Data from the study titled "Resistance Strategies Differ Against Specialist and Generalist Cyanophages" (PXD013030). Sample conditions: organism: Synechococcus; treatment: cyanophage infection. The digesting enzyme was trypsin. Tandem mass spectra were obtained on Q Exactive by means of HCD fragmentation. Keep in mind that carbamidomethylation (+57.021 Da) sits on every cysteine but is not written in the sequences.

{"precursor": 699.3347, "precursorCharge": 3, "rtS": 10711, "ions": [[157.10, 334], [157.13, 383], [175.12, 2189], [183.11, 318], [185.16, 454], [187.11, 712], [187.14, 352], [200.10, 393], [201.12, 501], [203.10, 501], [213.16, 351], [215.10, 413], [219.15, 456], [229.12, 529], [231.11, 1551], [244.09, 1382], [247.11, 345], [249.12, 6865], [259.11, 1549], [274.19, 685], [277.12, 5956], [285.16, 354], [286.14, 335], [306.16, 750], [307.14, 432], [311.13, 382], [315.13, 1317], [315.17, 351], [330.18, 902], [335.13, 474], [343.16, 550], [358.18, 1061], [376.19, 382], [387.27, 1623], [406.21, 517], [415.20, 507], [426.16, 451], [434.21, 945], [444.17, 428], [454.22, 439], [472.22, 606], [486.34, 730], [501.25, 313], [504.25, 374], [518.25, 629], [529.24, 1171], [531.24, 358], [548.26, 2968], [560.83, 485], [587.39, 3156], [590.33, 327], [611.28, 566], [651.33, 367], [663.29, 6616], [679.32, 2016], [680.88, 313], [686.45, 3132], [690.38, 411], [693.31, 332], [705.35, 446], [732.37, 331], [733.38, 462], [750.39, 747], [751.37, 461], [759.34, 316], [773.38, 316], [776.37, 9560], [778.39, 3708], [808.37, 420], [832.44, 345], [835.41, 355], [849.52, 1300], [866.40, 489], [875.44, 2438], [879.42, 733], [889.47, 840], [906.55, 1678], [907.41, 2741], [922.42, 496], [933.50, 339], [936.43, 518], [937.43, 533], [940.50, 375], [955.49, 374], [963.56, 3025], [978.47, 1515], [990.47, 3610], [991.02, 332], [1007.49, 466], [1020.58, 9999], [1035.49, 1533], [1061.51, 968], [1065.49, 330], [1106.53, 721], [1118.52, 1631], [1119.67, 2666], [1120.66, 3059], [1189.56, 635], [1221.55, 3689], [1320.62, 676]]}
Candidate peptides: {"YRDMLVEAGADVLDNQMR": 0.99}
PTMs: none
Formula: C87H142N26O30S2
Intensity explained: 41%
Bond coverage: 12 of 17
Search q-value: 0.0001
Stretches of unproven order: Y1-L5, N15-Q16
Fragment ions: 776.37 [y6], 663.29 [y5], 778.39 [b6], 1221.55 [b11], 990.47 [y8], 548.26 [y4], 875.44 [y7], 175.12 [y1], 679.32 [b5], 1118.52 [y10], 1035.49 [b9], 978.47 [b8], 244.09 [internal-GAD], 315.13 [internal-AGAD], 1061.51 [y9], 306.16 [y2], 750.39 [a6], 1106.53 [b10], 1320.62 [b12], 1189.56 [y11], 518.25 [b9²⁺], 611.28 [b11²⁺], 343.16 [internal-LDN], 454.22 [b7²⁺], 200.10 [internal-AGA], 651.33 [a5], 531.24 [y4-NH3], 286.14 [internal-ADV], 759.34 [y6-NH3]
Another precursor seems to contribute: EFVGGGYVTVLVR [z=2] - 274.19 [y2], 277.12 [b2], 376.19 [b3], 387.27 [y3], 486.34 [y4], 587.39 [y5], 686.45 [y6], 849.52 [y7], 963.56 [y9], 1020.58 [y10]